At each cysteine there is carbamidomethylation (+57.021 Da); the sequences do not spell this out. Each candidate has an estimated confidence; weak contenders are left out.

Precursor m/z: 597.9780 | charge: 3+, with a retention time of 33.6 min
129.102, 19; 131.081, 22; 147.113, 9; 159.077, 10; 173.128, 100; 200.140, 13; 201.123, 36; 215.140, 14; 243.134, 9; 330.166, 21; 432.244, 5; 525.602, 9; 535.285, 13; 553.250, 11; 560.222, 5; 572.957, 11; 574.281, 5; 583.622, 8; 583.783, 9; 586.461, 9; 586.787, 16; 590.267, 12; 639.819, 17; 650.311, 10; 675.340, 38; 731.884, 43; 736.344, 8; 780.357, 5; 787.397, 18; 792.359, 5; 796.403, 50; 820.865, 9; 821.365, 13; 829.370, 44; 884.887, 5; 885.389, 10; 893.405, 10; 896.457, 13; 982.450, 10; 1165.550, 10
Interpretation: SLEIAIEQKKEECSK, probability 0.99
Formula: C75H130N20O28S
Share of listed intensity explained: 59%
Backbone bonds with an ion: 7 of 14
Protein's organism: Homo sapiens
Precursor neutral mass: 1790.912 Da
Order taken from the database: S1-L2, E7-K9, K10-S14
Fragment annotation: 129.102 y1-18, 147.113 y1, 173.128 a2, 201.123 b2, 215.140 internal LE-28, 243.134 internal LE, 330.166 b3, 639.819 y10^2, 675.340 y11^2, 731.884 y12^2, 780.357 y6, 787.397 y13-18^2, 796.403 y13^2, 896.457 precursor^2, 1165.550 y9

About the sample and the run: The sample analysed here came from Homo sapiens. Digestion: trypsin. Precursor fragmentation: HCD.